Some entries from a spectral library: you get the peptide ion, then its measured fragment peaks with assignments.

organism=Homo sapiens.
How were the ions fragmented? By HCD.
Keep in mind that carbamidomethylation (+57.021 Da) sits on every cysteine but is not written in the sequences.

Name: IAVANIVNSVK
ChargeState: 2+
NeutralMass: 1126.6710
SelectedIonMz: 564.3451
ms2:
- [84.045, 5]
- [84.081, 4, "immonium K-NH3"]
- [86.097, 100, "immonium L/I"]
- [87.056, 5, "immonium N"]
- [101.071, 5]
- [102.055, 5]
- [104.053, 4]
- [110.071, 9]
- [120.081, 26]
- [128.107, 2]
- [129.102, 9, "y1-H2O"]
- [130.086, 5, "y1-NH3"]
- [136.075, 12]
- [143.118, 9, "AV-CO internal"]
- [147.112, 14, "y1"]
- [157.133, 25, "a2"]
- [169.133, 8]
- [171.112, 10, "AV internal"]
- [173.128, 4]
- [175.119, 7]
- [183.113, 4]
- [183.149, 4]
- [185.128, 48, "b2"]
- [185.164, 9, "IV-CO internal"]
- [189.087, 6]
- [197.128, 11]
- [199.180, 5]
- [201.123, 6]
- [211.144, 4]
- [213.160, 4, "IV internal"]
- [215.139, 2]
- [217.082, 7]
- [217.134, 9]
- [219.112, 2]
- [219.149, 8]
- [228.134, 5, "NI internal"]
- [229.117, 2]
- [239.175, 4]
- [245.128, 12]
- [284.195, 9, "b3"]
- [285.155, 4, "VAN internal"]
- [299.171, 2, "ANI internal"]
- [300.155, 2]
- [306.143, 4]
- [332.198, 4]
- [358.212, 5]
- [398.238, 4, "VANI internal"]
- [429.747, 4]
- [440.279, 5]
- [447.255, 6, "y4"]
- [515.293, 4]
- [546.327, 12, "y5"]
- [573.297, 11]
- [582.269, 5]
- [659.404, 6, "y6"]
- [672.366, 15]
- [773.451, 17, "y7"]
- [785.448, 12]
- [844.487, 25, "y8"]
- [881.415, 7]
- [932.521, 12]
- [943.560, 18, "y9"]
- [944.550, 7]
- [1014.595, 8, "y10"]
Match confidence: confident

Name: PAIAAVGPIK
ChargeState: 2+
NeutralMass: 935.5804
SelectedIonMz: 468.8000
ms2:
- [110.071, 5]
- [111.287, 11]
- [120.081, 17]
- [129.102, 31, "y1-H2O"]
- [130.086, 6, "y1-NH3"]
- [130.818, 5]
- [136.075, 8]
- [141.102, 54, "a2"]
- [143.117, 16, "AV-CO internal"]
- [147.112, 12, "y1"]
- [155.082, 5, "GP internal"]
- [163.345, 5]
- [167.082, 5]
- [169.096, 100, "b2"]
- [171.112, 8, "AV internal"]
- [173.128, 16]
- [175.119, 13]
- [183.147, 10, "PI-CO internal"]
- [185.164, 6]
- [211.141, 7, "PI internal"]
- [225.160, 6]
- [239.088, 14]
- [253.140, 77]
- [270.181, 8]
- [271.184, 9]
- [282.182, 30, "b3"]
- [357.248, 11, "y3"]
- [364.937, 10]
- [366.934, 17]
- [409.231, 9]
- [414.270, 59, "y4"]
- [424.924, 15]
- [513.337, 30, "y5"]
- [552.330, 11]
- [584.375, 36, "y6"]
- [655.413, 78, "y7"]
- [665.412, 16]
- [746.682, 7]
- [753.745, 8]
- [768.498, 60, "y8"]
- [839.527, 28, "y9"]
- [840.548, 12]
Match confidence: fairly confident

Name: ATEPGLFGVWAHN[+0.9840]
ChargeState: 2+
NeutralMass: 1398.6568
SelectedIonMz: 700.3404
ms2:
- [110.072, 18, "immonium H"]
- [120.082, 20, "immonium F"]
- [127.088, 4]
- [129.103, 5]
- [143.119, 11]
- [145.098, 14, "a2"]
- [155.070, 4]
- [155.083, 82, "b2-H2O"]
- [159.093, 4, "immonium W"]
- [173.093, 19, "b2"]
- [175.120, 4]
- [207.025, 4]
- [213.088, 4]
- [227.104, 3, "EP internal"]
- [228.135, 3]
- [240.173, 4]
- [253.095, 4, "y2-H2O"]
- [268.167, 31, "PGL internal"]
- [271.106, 53, "y2"]
- [274.016, 3]
- [284.011, 29]
- [284.126, 38, "b3-H2O"]
- [313.027, 40]
- [315.042, 22]
- [329.087, 29]
- [342.143, 17, "y3"]
- [351.206, 19]
- [379.201, 16]
- [387.242, 13]
- [392.994, 5]
- [395.184, 5, "WAH internal"]
- [405.739, 5]
- [415.234, 10, "PGLF internal"]
- [432.002, 5]
- [472.257, 5, "PGLFG internal"]
- [480.223, 4]
- [483.259, 4]
- [483.760, 11]
- [496.994, 4]
- [526.268, 4]
- [528.223, 39, "y4"]
- [539.013, 4]
- [540.767, 4]
- [549.776, 77, "y10++"]
- [561.292, 4]
- [571.327, 13, "PGLFGV internal"]
- [627.292, 11, "y5"]
- [630.347, 4]
- [684.316, 66, "y6"]
- [698.351, 10, "b7-H2O"]
- [729.409, 4]
- [747.021, 5]
- [751.369, 4]
- [757.403, 10]
- [828.446, 14]
- [829.435, 9]
- [831.385, 65, "y7"]
- [851.453, 3]
- [944.471, 16, "y8"]
- [965.502, 10]
- [1001.495, 28, "y9"]
- [1013.469, 5]
- [1098.543, 100, "y10"]
- [1209.584, 5, "y11-H2O"]
Match confidence: confident